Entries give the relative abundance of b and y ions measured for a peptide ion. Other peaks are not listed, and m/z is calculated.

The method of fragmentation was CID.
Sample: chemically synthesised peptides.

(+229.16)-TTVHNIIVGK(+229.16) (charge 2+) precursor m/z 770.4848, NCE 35
331.2179 ... 145 b1
376.2757 ... 553 y1
379.7705 ... 26 y5 2+
391.7216 ... 26 b5 2+
432.2656 ... 342 b2
433.2972 ... 750 y2
448.2636 ... 39 b6 2+
504.8056 ... 105 b7 2+
505.3214 ... 66 y7 2+
531.3340 ... 566 b3
532.3656 ... 710 y3
554.8557 ... 66 y8 2+
582.8505 ... 66 b9 2+
605.3795 ... 79 y9 2+
645.4497 ... 790 y4
668.3929 ... 474 b4
758.5338 ... 631 y5
782.4358 ... 408 b5
872.5767 ... 592 y6
895.5199 ... 645 b6
1008.6039 ... 658 b7
1009.6356 ... 1000 y7
1107.6724 ... 421 b8
1108.7040 ... 368 y8
1164.6938 ... 224 b9
1209.7517 ... 171 y9

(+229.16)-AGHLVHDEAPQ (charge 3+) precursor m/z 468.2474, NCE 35
147.0764 ... 22 y1
244.1292 ... 330 y2
248.1475 ... 11 b3 2+
315.1663 ... 22 y3
422.7532 ... 33 b6 2+
480.2667 ... 66 b7 2+
544.7880 ... 121 b8 2+
580.3065 ... 1000 b9 2+
628.8329 ... 110 b10 2+
707.4402 ... 22 b5

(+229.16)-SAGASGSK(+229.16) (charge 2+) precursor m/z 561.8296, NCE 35
304.1843 ... 20 y4 2+
317.2022 ... 610 b1
376.2757 ... 410 y1
388.2393 ... 600 b2
403.7321 ... 40 y7 2+
445.2608 ... 500 b3
463.3078 ... 280 y2
516.2979 ... 810 b4
520.3292 ... 610 y3
603.3300 ... 410 b5
607.3613 ... 960 y4
660.3514 ... 190 b6
678.3984 ... 310 y5
735.4199 ... 1000 y6
747.3834 ... 280 b7
806.4570 ... 860 y7

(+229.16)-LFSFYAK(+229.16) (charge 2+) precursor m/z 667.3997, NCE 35
343.2543 ... 430 b1
376.2757 ... 250 y1
447.3128 ... 300 y2
490.3227 ... 360 b2
577.3547 ... 290 b3
610.3762 ... 460 y3
724.4232 ... 270 b4
757.4446 ... 360 y4
844.4766 ... 670 y5
887.4865 ... 290 b5
958.5236 ... 230 b6
991.5450 ... 1000 y6

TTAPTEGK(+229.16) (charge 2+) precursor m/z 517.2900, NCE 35
203.1026 ... 10 b2
274.1397 ... 20 b3
376.2757 ... 30 y1
380.7238 ... 1000 y5 2+
416.2423 ... 480 y6 2+
433.2972 ... 180 y2
472.2402 ... 10 b5
562.3398 ... 70 y3
601.2828 ... 70 b6
663.3875 ... 30 y4
760.4402 ... 210 y5
831.4774 ... 40 y6